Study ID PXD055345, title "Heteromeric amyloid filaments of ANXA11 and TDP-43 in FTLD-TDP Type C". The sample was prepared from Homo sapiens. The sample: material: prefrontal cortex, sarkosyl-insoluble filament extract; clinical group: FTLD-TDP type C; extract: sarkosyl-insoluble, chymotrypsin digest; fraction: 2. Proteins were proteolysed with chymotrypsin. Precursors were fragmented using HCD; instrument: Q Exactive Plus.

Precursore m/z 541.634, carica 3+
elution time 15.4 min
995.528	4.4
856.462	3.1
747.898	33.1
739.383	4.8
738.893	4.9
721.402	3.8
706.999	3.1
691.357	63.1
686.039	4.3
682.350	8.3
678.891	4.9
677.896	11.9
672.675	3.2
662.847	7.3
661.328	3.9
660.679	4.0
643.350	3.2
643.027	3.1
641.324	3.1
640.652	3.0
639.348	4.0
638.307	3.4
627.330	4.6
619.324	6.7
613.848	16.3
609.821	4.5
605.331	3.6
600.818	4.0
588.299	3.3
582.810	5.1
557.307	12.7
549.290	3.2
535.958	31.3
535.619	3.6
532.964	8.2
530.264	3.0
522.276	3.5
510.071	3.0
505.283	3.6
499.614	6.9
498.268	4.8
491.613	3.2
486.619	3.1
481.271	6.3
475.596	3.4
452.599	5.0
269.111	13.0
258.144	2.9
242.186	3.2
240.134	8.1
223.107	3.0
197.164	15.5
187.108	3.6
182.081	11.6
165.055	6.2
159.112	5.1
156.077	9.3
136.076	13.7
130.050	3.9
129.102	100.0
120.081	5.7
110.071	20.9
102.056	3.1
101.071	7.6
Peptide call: KIGSLEGKREQKSY (0.99)
Calculated monoisotopic mass: 1621.8788 Da
Matched intensity: 46%
Source protein: Phosphatidylinositol 3-kinase catalytic subunit type 3 (PIK3C3, Q8NEB9)
Measured neutral mass: 1621.880 Da
Fragment assignments: 101.07 is Imm-Q; 102.06 is Imm-E; 136.08 is Imm-Y; 182.08 is y1; 240.13 is internal IGS-H2O; 242.19 is b2; 258.14 is internal IGS; 269.11 is y2; 498.27 is y8++; 535.96 is precursor-NH3+++; 605.33 is b11-NH3++; 613.85 is b11++; 619.32 is y10++; 662.85 is y11++; 677.90 is b12++; 682.35 is y12-H2O++; 691.36 is y12++; 721.40 is b13++; 738.89 is y13-H2O++; 739.38 is y13-NH3++; 747.90 is y13++; 995.53 is y8